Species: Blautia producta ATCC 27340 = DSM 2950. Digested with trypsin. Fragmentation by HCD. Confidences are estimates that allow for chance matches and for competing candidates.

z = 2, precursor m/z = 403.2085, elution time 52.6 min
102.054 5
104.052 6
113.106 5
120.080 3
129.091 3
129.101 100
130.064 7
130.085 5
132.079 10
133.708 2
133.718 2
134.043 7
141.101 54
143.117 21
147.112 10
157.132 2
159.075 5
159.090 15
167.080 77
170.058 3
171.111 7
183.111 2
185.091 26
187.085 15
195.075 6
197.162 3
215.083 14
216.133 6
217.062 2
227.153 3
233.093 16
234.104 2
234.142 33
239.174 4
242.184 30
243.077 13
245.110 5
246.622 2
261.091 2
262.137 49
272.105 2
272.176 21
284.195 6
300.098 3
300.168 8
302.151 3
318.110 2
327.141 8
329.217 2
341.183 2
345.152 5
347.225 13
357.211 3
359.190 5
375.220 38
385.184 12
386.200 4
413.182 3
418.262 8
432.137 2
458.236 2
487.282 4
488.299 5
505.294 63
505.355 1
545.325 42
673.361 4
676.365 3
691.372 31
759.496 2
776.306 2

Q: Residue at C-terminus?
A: Residue: aspartate (D).

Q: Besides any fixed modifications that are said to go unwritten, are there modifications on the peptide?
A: No, there is none to report.

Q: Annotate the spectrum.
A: y1 +D (134.043), y2 +K (262.137), y3 +L (375.220), y4 +L (488.299), y5 +G (545.325), y6 +M (676.365), b2 +EM (261.091), b3 +G (318.110), y2-NH3 (245.110), y3-H2O (357.211), b2-H2O (243.077), b3-H2O (300.098), b4-H2O (413.182), a1 (102.054), a2 (233.093), int(GLL) (284.195), int(MGL) (302.151), Imm-M (104.052)

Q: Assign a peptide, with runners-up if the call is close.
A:
1. EMGLLKD: almost certain
Likely co-fragmented peptide: LWSALSK, 2+, precursor 402.73. Ions: y1 (147.112), y2 (234.142), b2 (300.168), y3 (347.225), y4 (418.262), b4 (458.236), y5 (505.294), y6 (691.372)